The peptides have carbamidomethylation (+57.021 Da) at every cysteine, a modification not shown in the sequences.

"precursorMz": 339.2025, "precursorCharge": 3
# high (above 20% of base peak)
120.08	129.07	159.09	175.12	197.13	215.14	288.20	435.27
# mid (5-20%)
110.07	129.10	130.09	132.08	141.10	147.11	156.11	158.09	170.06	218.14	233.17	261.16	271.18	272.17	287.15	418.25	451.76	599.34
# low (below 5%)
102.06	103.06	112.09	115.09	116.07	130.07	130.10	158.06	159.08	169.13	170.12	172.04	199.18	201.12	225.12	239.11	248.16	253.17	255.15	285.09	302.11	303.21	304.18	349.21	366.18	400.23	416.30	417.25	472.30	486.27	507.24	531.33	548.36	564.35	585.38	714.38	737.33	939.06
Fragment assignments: 175.12 is y(1) +R, 272.17 is y(2) +P, 599.34 is y(5) +PVM, 451.76 is y(7)++ +FR, 261.16 is b(2) +LF, 417.25 is b(3) +R, 158.09 is y(1)-NH3, 255.15 is y(2)-NH3, 400.23 is b(3)-NH3, 233.17 is a(2), 112.09 is immonium R-NH3, 120.08 is immonium F
Peptide: LFRPVMPR
Conf.: highly likely
Error: +5.9 ppm
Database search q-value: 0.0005
From protein: RSC complex subunit Rsc9 (NCU03892, Q7RZD5)
Location: 1010-1017
Organism: Neurospora crassa

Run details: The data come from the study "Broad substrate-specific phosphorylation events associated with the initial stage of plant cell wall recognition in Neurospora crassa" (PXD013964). organism=Neurospora crassa. The sample: strain: FGSC 2489; genotype: wild type; medium: Vogel's salts, pre-grown on 2% sucrose; treatment: D-xylose; dose: 2 mM; time: 2 minute. Enzyme: trypsin. The data come from Q Exactive.